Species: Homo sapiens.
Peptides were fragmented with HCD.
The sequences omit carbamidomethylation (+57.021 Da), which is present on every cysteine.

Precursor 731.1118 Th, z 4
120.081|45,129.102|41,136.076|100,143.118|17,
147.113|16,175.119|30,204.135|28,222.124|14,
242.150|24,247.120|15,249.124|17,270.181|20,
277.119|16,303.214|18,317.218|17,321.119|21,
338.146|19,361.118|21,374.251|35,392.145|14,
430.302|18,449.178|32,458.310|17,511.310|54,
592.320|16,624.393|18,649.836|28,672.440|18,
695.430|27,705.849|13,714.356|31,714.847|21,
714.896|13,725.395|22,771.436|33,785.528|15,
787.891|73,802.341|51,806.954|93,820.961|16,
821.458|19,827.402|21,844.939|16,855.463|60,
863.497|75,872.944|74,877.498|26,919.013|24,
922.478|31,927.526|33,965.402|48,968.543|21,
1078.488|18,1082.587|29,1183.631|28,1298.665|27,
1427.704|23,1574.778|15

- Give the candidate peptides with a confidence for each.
  LQEACEAYLVGLFEDTNLCAIHAKR
Estimated confidence: almost certain, 99%
Alternative assignments: none found

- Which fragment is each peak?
  136.08 -> imm. Y, 872.94 -> y15++, 787.89 -> y13++, 855.46 -> y7+, 511.31 -> y4+, 802.34 -> b7+, 965.40 -> b8+, 120.08 -> imm. F, 374.25 -> y3+, 922.48 -> y16++, 714.36 -> y12++, 175.12 -> y1+, 1082.59 -> y9+, 1183.63 -> y10+, 649.84 -> y11++, 1298.67 -> y11+, 695.43 -> y6+, 242.15 -> b2+, 1427.70 -> y12+, 968.54 -> y8+, 827.40 -> y21+++, 361.12 -> int(EAC), 270.18 -> int(LVG), 303.21 -> y2+, 624.39 -> y5+, 1078.49 -> b9+, 249.12 -> int(FE-CO), 592.32 -> y10++, 277.12 -> int(FE), 1574.78 -> y13+, 392.15 -> int(FED), 705.85 -> y12-NH3++